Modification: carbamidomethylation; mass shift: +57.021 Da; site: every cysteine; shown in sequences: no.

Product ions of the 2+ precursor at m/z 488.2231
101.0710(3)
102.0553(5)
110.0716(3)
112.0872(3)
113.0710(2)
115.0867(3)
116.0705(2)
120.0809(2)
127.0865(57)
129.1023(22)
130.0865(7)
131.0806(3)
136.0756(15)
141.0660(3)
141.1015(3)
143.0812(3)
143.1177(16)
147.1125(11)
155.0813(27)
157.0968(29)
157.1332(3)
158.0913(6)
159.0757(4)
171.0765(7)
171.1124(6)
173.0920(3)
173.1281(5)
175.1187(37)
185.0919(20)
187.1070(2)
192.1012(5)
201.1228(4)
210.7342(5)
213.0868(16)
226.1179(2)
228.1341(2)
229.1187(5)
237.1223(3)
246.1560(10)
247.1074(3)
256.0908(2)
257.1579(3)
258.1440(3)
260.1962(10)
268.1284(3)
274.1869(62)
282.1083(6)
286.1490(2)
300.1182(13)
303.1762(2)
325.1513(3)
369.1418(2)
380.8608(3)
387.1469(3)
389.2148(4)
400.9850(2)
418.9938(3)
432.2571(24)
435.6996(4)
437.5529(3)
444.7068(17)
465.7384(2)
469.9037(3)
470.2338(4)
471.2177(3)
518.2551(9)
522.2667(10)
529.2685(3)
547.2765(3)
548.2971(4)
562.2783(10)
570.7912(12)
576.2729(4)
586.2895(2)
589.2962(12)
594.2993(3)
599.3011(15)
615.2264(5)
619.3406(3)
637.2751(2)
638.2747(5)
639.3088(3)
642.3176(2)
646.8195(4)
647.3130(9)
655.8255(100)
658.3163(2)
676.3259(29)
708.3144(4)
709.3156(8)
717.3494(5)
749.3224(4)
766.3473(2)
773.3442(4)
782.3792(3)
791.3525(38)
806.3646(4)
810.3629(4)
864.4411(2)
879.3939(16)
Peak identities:
175.1187: y1
274.1869: y2
389.2148: y3
518.2551: y4
589.2962: y5
676.3259: y6
791.3525: y7
444.7068: y8(2+)
185.0919: b2
300.1182: b3
387.1469: b4
158.0913: y1-NH3
257.1579: y2-NH3
286.1490: y5-H2O(2+)
658.3163: y6-H2O
773.3442: y7-H2O
435.6996: y8-H2O(2+)
282.1083: b3-H2O
369.1418: b4-H2O
157.0968: a2
615.2264: internal PDSAED
102.0553: imm E
112.0872: imm R-NH3
Rank 1: SPDSAEDVR, 0.99
Modifications: none
Monoisotopic mass: 974.4305 Da
Intensity explained: 35%
Bond coverage: 8 of 8
Measured neutral mass: 974.432 Da
Cleavage: one end was not made by the enzyme
Stretches of unproven order: none

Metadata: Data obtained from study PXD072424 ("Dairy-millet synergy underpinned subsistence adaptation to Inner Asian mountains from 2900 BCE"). Source organism: Homo sapiens. Palaeoproteomic analysis of archaeological human dental calculus from a long-used mountain cemetery, spanning about 3000 BCE to 1400 CE. It traces dairy consumption, including the milk species, over time alongside isotope evidence for millet consumption. Each run is calculus from one individual, with one individual injected twice. Recorded for this sample: material: dental calculus; extract: EDTA demineralization, FASP tryptic digest. Digestion protease: trypsin. Acquisition was done on Q Exactive HF.